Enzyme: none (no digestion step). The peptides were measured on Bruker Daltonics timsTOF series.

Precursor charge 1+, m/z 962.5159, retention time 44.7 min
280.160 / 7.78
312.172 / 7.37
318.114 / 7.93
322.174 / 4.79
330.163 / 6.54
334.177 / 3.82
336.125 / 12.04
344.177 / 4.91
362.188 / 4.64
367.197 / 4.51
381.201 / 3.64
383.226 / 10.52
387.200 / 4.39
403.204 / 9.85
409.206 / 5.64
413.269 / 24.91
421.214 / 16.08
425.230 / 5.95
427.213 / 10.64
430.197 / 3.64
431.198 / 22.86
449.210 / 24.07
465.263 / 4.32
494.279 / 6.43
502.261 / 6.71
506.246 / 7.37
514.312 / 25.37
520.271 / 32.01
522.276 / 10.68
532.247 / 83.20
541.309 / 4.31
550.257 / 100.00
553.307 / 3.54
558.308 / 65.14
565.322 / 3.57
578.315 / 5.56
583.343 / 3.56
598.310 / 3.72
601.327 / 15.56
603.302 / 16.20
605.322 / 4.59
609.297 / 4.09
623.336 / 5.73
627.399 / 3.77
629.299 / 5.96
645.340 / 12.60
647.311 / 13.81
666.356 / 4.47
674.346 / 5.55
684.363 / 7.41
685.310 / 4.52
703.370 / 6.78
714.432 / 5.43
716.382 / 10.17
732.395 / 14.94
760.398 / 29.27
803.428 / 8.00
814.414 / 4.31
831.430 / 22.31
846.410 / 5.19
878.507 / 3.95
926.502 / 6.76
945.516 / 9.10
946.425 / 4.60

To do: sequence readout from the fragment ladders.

Precursor (1+) at m/z 962.5159: neutral mass 961.509 Da.

y ions: C-terminus first, starting mass water plus a proton (19.018):
y? 413.269: +394.251 = an open gap
y? 514.312: +101.043 = T
y? 627.399: +113.087 = L/I
y? 714.432: +87.033 = S
From the last y ion up to MH+: 248.08 = a gap that fits M(+15.99) + T (order open)

For the b series, read from the N-terminus and start from a proton (1.007):
b? 336.125: +335.118 = an open gap
b? 449.210: +113.085 = L/I
b? 550.257: +101.047 = T
b? 647.311: +97.054 = P
b? 760.398: +113.087 = L/I
b? 831.430: +71.032 = A
From: last b ion; to: whole peptide (MH+ - H2O); difference: 113.08 = L/I

Sequence with mass gaps: [248.08 Da]SLTPLAL. Leu and Ile weigh the same, so both are written L.

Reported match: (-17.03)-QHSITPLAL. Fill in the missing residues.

- (-17.03)-QH: calculated 248.091, observed 248.08
Peptide mass: 961.523 Da (calculated).

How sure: 0.99
Fragment ions: 336.125 b3; 383.226 int. TPLA; 413.269 y4; 421.214 a4; 431.198 b4-H2O; 449.210 b4; 514.312 y5; 532.247 b5-H2O; 550.257 b5; 627.399 y6; 629.299 b6-H2O; 647.311 b6; 714.432 y7; 732.395 a7; 760.398 b7; 803.428 a8; 814.414 b8-NH3; 831.430 b8; 945.516 prec-NH3